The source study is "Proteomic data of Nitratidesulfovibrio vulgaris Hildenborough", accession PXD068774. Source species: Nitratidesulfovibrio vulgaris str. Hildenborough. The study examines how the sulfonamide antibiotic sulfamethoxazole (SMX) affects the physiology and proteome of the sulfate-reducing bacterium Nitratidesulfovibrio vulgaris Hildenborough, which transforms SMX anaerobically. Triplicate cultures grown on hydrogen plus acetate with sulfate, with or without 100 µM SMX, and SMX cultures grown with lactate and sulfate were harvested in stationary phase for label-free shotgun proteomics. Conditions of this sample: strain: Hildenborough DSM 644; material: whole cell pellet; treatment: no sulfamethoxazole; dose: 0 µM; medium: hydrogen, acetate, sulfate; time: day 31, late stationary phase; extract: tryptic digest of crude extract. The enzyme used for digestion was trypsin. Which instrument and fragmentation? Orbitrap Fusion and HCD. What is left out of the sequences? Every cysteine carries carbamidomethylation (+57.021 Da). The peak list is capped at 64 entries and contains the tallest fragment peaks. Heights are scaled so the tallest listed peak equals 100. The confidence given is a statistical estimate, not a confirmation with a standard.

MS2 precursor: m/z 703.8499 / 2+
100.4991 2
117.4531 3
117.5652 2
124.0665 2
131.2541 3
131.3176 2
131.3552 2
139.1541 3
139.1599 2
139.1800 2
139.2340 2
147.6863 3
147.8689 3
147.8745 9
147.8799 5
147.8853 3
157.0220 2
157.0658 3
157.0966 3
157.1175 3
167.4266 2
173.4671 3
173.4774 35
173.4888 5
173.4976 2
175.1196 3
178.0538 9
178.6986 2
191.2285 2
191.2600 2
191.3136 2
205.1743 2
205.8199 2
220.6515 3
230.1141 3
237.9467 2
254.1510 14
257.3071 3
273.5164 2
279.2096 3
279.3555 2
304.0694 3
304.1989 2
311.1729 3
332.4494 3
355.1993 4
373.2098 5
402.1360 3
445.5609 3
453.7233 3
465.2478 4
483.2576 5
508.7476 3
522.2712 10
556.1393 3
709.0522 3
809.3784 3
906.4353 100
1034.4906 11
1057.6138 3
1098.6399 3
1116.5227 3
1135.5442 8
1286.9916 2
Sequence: GTLTQPGTESPYR
Conf.: 0.99
Mods: none | Formula: C60H95N17O22 | Calculated mass: 1405.6838 Da | Precursor mass error: +1.1 ppm | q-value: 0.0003 | Source protein: Glutamine--tRNA ligase (glnS, Q727A5) | Position in protein: 146-158 | Protein's organism: Nitratidesulfovibrio vulgaris | Observed mass: 1405.685 Da
Fragment annotation:
175.12  y1
522.27  y4
809.38  y7
906.44  y8
453.72  y8++
1034.49  y9
1135.54  y10
373.21  b4
508.75  y9-H2O++
254.15  b3-H2O
355.20  b4-H2O
483.26  b5-H2O
230.11  int(TQ)